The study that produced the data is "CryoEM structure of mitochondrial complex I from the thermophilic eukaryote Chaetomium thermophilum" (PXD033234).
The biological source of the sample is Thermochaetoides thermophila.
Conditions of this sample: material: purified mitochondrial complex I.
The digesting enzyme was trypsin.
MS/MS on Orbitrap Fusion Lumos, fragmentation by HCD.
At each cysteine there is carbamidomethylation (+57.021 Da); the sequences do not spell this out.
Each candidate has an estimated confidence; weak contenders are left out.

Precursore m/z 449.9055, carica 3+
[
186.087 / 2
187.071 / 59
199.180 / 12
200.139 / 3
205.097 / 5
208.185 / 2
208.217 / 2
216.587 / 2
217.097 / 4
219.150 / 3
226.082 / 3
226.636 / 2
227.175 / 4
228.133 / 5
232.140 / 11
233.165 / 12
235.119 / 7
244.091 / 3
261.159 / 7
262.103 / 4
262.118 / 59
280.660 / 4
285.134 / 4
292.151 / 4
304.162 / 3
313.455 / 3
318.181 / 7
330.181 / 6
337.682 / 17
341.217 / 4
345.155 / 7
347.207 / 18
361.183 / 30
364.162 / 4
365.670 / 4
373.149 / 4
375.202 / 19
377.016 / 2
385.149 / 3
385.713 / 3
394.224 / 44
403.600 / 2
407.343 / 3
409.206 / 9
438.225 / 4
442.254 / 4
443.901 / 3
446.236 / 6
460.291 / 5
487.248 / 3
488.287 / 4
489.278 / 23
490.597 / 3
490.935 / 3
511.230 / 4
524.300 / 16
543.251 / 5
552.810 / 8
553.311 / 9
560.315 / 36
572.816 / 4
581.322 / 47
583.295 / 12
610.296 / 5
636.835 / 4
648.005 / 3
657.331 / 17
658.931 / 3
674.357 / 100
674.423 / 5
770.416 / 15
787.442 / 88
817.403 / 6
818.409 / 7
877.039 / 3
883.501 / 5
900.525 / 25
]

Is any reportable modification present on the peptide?
Modifications to report: none.

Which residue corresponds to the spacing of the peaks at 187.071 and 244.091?
Spacing 57.020 -> glycine (G), residue mass 57.021.

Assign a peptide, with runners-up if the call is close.
GEGGFLLNAKGER
Posterior probability: 99%

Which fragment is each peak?
  674.357 precursor++
  787.442 y7
  187.071 b2
  262.118 internal-GGF
  581.322 y11++
  394.224 y7++
  560.315 y5
  361.183 y3
  900.525 y8
  489.278 y4
  375.202 internal-GGFL
  657.331 y6-NH3
  337.682 y6++
  524.300 y9++
  770.416 y7-NH3
  233.165 internal-FL-CO
  199.180 internal-LL-CO
  553.311 y10++ 13C
  552.810 y10++
  261.159 internal-FL
  318.181 internal-GFL
  883.501 y8-NH3
  205.097 internal-GF
  228.133 internal-LN
  543.251 b6-H2O
  488.287 internal-FLLN
  341.217 internal-LLN
  280.660 y5++
  442.254 y8-NH3++
  636.835 y12-H2O++
  227.175 internal-LL
  200.139 internal-AK
  226.082 b3-H2O
  385.713 y7-NH3++
  443.901 precursor-H2O+++
  244.091 b3
  304.162 y2
  186.087 internal-NA